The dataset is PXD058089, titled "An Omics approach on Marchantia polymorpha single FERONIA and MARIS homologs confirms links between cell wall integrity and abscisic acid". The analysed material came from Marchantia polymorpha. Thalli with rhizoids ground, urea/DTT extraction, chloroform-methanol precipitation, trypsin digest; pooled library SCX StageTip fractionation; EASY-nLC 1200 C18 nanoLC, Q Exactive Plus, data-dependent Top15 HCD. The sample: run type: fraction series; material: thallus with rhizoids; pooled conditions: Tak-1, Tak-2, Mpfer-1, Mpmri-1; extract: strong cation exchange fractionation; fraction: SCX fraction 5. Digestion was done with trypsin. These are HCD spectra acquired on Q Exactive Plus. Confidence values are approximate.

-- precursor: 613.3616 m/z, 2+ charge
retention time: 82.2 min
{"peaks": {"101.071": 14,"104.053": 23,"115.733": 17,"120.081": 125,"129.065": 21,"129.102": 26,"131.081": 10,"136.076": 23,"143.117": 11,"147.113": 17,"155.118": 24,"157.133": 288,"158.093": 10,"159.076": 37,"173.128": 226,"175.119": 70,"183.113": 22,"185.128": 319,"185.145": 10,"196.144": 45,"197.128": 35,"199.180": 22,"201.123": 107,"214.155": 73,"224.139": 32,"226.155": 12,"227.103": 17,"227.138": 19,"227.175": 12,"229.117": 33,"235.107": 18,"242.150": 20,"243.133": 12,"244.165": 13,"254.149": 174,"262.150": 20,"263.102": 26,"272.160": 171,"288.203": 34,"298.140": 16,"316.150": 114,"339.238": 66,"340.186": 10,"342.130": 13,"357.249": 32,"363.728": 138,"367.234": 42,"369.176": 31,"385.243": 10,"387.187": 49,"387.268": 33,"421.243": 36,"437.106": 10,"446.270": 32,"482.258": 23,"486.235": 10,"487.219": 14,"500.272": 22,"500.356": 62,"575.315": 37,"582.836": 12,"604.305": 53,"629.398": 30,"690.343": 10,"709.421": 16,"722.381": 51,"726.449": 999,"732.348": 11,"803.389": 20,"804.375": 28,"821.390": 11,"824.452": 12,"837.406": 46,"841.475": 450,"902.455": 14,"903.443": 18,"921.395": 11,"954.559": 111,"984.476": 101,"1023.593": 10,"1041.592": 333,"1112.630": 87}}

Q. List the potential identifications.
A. LASIDPELVLR (prob. 99%)

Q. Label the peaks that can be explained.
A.
m/z 175.119: y1 +R
m/z 288.203: y2 +L
m/z 387.268: y3 +V
m/z 500.356: y4 +L
m/z 629.398: y5 +E
m/z 726.449: y6 +P
m/z 363.728: y6++
m/z 841.475: y7 +D
m/z 421.243: y7++
m/z 954.559: y8 +I
m/z 1041.592: y9 +S
m/z 1112.630: y10 +A
m/z 185.128: b2 +LA
m/z 272.160: b3 +S
m/z 385.243: b4 +I
m/z 500.272: b5 +D
m/z 158.093: y1-NH3
m/z 709.421: y6-NH3
m/z 824.452: y7-NH3
m/z 254.149: b3-H2O
m/z 367.234: b4-H2O
m/z 482.258: b5-H2O
m/z 157.133: a2
m/z 244.165: a3
m/z 357.249: a4
m/z 131.081: AS-CO internal
m/z 159.076: AS internal
m/z 173.128: SI-CO internal
m/z 183.113: SI-H2O internal
m/z 201.123: SI internal
m/z 227.103: PE internal
m/z 229.117: ID internal
m/z 243.133: EL internal
m/z 298.140: SID-H2O internal
m/z 316.150: SID internal
m/z 340.186: PEL internal
m/z 342.130: DPE internal
m/z 387.187: ASID internal

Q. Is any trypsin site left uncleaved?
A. Count: 0.

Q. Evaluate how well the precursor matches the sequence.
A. The deviation from the calculated m/z of 613.3612 is +0.7 ppm.

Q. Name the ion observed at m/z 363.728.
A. Ion y6++ is the peak at m/z 363.728: the last 6 residues (PELVLR), charge 2+.